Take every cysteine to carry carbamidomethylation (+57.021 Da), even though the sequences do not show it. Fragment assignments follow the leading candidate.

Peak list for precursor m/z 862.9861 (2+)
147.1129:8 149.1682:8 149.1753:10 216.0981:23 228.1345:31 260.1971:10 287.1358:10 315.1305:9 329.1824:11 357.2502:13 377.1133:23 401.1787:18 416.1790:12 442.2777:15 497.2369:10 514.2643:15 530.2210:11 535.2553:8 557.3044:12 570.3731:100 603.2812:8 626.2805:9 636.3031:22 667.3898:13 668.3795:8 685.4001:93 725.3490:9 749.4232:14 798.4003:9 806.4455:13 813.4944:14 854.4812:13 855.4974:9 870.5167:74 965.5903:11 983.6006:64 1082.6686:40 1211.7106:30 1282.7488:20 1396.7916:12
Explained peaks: {"y1": 147.11, "y2": 260.20, "y3": 357.25, "y5": 570.37, "y6": 685.40, "y7": 813.49, "y8": 870.52, "y9": 983.60, "y10": 1082.67, "y11": 1211.71, "y12": 1282.75, "y13": 1396.79, "y14 2+": 749.42, "y15 2+": 806.45, "b2": 228.13, "b3": 329.18, "b5": 514.26, "y6-NH3": 668.38, "b5-NH3": 497.24, "b6-NH3": 626.28, "b7-NH3": 725.35, "precursor-NH3 2+": 854.48, "internal-NT": 216.10, "internal-TNA": 287.14, "internal-NAE": 315.13, "internal-NTNA": 401.18, "internal-TNAE": 416.18}
Best candidate: INTNAEVLGKN(+0.98)GRPIK
Assignment confidence: confident
Chemical formula: C74H129N23O24 | Calculated monoisotopic mass: 1723.9581 Da | Explained intensity: 81% | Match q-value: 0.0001 | Protein's organism: Fusobacterium nucleatum | Measured neutral mass: 1723.958 Da

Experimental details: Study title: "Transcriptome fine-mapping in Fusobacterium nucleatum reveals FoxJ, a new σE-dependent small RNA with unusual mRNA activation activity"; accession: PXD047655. Sample: Fusobacterium nucleatum subsp. nucleatum ATCC 23726. Experimental condition: strain: ATCC 23726; material: cells; genome: NZ_CP028109.1. The protease used was trypsin. These are HCD spectra acquired on Orbitrap Fusion.